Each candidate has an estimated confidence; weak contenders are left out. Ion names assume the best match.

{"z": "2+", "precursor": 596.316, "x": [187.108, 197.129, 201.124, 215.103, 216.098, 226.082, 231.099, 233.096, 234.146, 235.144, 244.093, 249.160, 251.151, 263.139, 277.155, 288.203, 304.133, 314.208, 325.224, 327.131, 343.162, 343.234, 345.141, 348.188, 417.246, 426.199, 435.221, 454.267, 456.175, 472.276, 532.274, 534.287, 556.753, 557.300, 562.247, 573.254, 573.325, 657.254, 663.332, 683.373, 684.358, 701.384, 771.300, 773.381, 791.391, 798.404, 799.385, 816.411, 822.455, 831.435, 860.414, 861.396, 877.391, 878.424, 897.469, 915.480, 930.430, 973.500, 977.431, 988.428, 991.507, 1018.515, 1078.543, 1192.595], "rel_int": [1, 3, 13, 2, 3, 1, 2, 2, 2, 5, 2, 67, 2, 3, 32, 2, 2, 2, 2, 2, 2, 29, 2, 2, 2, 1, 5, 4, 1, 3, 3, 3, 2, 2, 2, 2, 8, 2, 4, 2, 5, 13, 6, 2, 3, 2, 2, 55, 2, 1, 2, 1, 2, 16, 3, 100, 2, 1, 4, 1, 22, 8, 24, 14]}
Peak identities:
343.234: y3 +PVK
472.276: y4 +E
573.325: y5 +T
701.384: y6 +Q
816.411: y7 +D
915.480: y8 +V
1078.543: y9 +Y
277.155: b2 +LY
325.224: y3-H2O
454.267: y4-H2O
683.373: y6-H2O
684.358: y6-NH3
798.404: y7-H2O
799.385: y7-NH3
897.469: y8-H2O
249.160: a2
187.108: int. VD-CO
197.129: int. PV
215.103: int. VD
216.098: int. DQ-CO
231.099: int. TE
235.144: int. YV-CO
244.093: int. DQ
263.139: int. YV
327.131: int. DQT-H2O
343.162: int. VDQ
345.141: int. DQT
Peptide: LYVDQTEPVK
Estimated confidence: confident, 99%
Chemical formula: C54H86N12O18 | Theoretical neutral mass: 1190.6183 Da | Bonds covered: 7 of 9 | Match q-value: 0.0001 | Precursor neutral mass: 1190.617 Da | Residues the ladder does not order: P8-K10

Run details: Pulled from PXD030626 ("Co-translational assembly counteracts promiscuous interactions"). Sample: Saccharomyces cerevisiae. The sample: material: affinity pull-down eluate. The peptides come from proteins digested with trypsin. Mass spectrometer: Orbitrap Fusion Lumos. These are deconvoluted peaks, so an ion of higher charge, the precursor included, can appear at its 1+ m/z.